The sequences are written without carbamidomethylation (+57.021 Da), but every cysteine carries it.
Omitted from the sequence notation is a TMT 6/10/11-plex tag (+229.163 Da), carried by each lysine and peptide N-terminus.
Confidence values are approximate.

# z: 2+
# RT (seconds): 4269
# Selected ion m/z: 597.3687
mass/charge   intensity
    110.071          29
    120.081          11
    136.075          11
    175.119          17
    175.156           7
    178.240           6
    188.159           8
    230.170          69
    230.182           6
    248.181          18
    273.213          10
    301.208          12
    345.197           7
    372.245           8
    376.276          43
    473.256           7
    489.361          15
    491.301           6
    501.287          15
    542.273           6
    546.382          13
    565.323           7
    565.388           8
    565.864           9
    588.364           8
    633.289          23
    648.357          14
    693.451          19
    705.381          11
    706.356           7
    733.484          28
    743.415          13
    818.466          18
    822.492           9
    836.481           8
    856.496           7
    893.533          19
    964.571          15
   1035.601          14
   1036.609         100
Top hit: AAEFGLK
Probability correct: 99%
Modified residues: only the fixed ones; Monoisotopic mass: 1192.7222 Da; Bond coverage: 6 of 6; From protein: Cystathionine gamma-lyase (CTH, A0ABI7Y2U1)
Interpreted peaks: 230.170 = cleaved tag; 376.276 = y1; 893.533 = y6; 693.451 = y4; 818.466 = b6; 489.361 = y2; 501.287 = b3; 648.357 = b4; 546.382 = y3; 301.208 = b1; 705.381 = b5; 120.081 = F immonium; 273.213 = a1; 822.492 = y5; 588.364 = precursor-H2O 2+; 372.245 = b2

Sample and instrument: Species sampled: Felis catus. Digest: trypsin. Acquisition was done on Orbitrap Fusion Lumos.